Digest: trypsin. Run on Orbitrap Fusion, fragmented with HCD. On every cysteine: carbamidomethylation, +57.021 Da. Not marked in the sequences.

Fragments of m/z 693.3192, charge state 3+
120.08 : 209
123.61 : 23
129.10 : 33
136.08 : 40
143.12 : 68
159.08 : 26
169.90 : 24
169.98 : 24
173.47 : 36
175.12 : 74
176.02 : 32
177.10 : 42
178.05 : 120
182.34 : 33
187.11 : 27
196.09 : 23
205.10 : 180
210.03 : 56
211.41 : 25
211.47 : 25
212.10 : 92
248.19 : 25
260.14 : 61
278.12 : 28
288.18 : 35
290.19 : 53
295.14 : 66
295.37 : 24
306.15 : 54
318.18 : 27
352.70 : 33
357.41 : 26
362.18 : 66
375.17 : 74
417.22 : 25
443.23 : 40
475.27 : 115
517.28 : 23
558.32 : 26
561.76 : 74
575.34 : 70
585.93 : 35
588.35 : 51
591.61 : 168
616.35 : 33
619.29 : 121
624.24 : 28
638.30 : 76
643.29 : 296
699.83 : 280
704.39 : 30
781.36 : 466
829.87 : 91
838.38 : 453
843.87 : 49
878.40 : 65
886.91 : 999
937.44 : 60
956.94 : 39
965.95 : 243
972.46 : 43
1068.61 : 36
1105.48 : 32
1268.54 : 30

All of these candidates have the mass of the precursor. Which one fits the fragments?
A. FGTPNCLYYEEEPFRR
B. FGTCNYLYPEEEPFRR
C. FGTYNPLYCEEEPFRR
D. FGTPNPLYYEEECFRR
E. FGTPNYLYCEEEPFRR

FGTPNYLYCEEEPFRR, choice E. b and y ions matched to peaks: 13 for A, 11 for B, 14 for C, 8 for D and 16 for E.

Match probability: 99%
Assigned peaks: 886.91 [y13^2+] | 781.36 [y11^2+] | 838.38 [y12^2+] | 643.29 [y9^2+] | 699.83 [y10^2+] | 965.95 [y15^2+] | 120.08 [Imm-F] | 205.10 [b2] | 591.61 [y13^3+] | 212.10 [internal PN] | 829.87 [y12-NH3^2+] | 175.12 [y1] | 561.76 [y8^2+] | 375.17 [internal PNY] | 575.34 [y4] | 878.40 [y13-NH3^2+] | 937.44 [y14^2+] | 306.15 [b3] | 177.10 [a2] | 136.08 [Imm-Y] | 956.94 [y15-H2O^2+] | 288.18 [y4^2+] | 352.70 [y5^2+] | 1105.48 [y8-NH3] | 704.39 [y5] | 1268.54 [y9-NH3] | 278.12 [internal NY] | 159.08 [internal GT] | 558.32 [y4-NH3] | 417.22 [y6^2+]